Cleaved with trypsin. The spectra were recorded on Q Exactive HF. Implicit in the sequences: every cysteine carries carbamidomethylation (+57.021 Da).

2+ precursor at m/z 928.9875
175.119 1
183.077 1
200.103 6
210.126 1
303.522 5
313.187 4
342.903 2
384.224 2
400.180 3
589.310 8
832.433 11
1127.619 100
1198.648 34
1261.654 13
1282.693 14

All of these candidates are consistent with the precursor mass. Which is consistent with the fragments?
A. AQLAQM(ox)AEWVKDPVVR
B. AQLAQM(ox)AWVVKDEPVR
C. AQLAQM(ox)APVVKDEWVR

C; AQLAQM(ox)APVVKDEWVR. The b and y ions that match come to 6 for A, 6 for B and 8 for C.

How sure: 99%
Labelled peaks: y1 = 175.119 | b2-NH3 = 183.077 | b2 = 200.103 | b3 = 313.187 | b4 = 384.224 | y4 = 589.310 | y6 = 832.433 | y9 = 1127.619 | y10 = 1198.648